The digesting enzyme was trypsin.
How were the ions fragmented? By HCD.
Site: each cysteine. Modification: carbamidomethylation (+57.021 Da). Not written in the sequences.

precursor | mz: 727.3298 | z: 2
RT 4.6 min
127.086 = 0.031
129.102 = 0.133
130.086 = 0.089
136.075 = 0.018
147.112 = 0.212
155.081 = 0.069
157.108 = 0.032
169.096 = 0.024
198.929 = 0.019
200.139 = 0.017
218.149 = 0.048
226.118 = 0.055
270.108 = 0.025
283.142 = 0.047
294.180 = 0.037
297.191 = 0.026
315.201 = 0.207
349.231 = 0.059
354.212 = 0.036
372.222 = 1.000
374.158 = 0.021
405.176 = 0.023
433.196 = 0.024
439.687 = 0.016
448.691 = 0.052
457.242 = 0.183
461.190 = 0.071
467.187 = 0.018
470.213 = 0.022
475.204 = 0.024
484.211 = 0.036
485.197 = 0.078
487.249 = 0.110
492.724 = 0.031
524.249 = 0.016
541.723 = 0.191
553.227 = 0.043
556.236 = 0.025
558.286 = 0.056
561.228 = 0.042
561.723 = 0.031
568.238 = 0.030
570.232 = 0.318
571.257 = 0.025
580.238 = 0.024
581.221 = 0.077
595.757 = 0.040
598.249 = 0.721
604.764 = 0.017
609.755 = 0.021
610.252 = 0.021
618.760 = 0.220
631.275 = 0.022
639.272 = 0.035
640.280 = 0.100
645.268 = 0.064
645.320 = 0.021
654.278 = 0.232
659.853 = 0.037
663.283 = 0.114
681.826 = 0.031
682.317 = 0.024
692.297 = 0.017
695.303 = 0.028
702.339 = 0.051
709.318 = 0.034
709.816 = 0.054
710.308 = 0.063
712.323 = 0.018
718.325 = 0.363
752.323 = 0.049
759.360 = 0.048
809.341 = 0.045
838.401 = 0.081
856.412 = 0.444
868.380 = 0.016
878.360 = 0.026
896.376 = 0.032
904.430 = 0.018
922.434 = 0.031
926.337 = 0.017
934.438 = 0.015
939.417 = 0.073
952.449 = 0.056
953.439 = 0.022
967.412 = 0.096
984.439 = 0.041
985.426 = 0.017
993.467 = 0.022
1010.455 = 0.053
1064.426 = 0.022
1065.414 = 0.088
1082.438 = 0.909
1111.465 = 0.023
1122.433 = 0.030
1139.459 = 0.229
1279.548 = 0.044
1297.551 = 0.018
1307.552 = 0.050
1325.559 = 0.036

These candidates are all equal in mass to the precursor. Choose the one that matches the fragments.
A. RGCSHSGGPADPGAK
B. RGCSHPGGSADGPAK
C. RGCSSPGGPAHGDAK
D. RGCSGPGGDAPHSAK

Answer B: RGCSHPGGSADGPAK. A count of matched b and y ions gives 20 for A, 30 for B, 10 for C and 9 for D.

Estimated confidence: 99%
Marked peaks:
* 127.086 = internal PG-CO
* 129.102 = y_1-H2O
* 130.086 = y_1-NH3
* 147.112 = y_1
* 155.081 = internal PG
* 169.096 = internal PA
* 200.139 = y_2-H2O
* 218.149 = y_2
* 226.118 = internal GPA
* 270.108 = internal DGP
* 297.191 = y_3-H2O
* 315.201 = y_3
* 354.212 = y_4-H2O
* 372.222 = y_4
* 374.158 = b_3
* 405.176 = b_8 2+
* 433.196 = a_4
* 439.687 = b_9-H2O 2+
* 448.691 = b_9 2+
* 461.190 = b_4
* 475.204 = b_10-H2O 2+
* 484.211 = b_10 2+
* 485.197 = internal PGGSAD
* 487.249 = y_5
* 541.723 = b_11 2+
* 558.286 = y_6
* 561.228 = b_12-H2O 2+
* 561.723 = b_12-NH3 2+
* 570.232 = b_12 2+
* 580.238 = b_5-H2O
* 581.221 = b_5-NH3
* 598.249 = b_5
* 609.755 = b_13-H2O 2+
* 610.252 = b_13-NH3 2+
* 618.760 = b_13 2+
* 640.280 = y_14-H2O 2+
* 645.268 = b_14-H2O 2+
* 645.320 = y_7
* 654.278 = b_14 2+
* 695.303 = b_6
* 702.339 = y_8
* 718.325 = precursor-H2O 2+
* 752.323 = b_7
* 759.360 = y_9
* 809.341 = b_8
* 838.401 = y_10-H2O
* 856.412 = y_10
* 868.380 = a_9
* 878.360 = b_9-H2O
* 896.376 = b_9
* 939.417 = a_10
* 967.412 = b_10
* 993.467 = y_11
* 1064.426 = b_11-H2O
* 1065.414 = b_11-NH3
* 1082.438 = b_11
* 1111.465 = a_12
* 1122.433 = b_12-NH3
* 1139.459 = b_12
* 1279.548 = y_14-H2O
* 1297.551 = y_14
* 1307.552 = b_14